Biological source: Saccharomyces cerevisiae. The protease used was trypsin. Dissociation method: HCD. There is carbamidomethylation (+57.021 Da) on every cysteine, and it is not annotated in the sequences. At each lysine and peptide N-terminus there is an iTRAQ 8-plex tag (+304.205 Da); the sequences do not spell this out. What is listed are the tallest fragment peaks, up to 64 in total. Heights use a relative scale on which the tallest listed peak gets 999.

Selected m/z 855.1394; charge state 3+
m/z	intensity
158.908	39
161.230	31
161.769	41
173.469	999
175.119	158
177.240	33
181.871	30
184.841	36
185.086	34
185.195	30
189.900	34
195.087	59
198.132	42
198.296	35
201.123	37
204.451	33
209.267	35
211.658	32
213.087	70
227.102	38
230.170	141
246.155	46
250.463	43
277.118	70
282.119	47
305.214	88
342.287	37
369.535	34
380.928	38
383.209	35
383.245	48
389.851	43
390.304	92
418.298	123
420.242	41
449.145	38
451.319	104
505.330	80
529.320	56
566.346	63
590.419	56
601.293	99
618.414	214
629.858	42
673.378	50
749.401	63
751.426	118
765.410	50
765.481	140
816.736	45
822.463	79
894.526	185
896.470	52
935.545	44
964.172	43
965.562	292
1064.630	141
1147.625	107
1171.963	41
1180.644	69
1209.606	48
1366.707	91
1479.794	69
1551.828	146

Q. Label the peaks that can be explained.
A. b6 at 965.562, b3 at 618.414, b5 at 894.526, b7 at 1064.630, b4 at 765.481, b1 at 418.298, y4 at 751.426, y8 at 1147.625, y1 at 451.319, a1 at 390.304, tag ion at 305.214, b2 at 505.330, y5 at 822.463, y2 at 566.346, a3 at 590.419, b10^2 at 673.378, internal HGS at 282.119, y6 at 935.545, b9^2 at 629.858

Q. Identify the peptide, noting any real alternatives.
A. ISIFEAVHGSAPDIAGQDK, 99%

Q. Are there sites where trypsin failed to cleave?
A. There are none.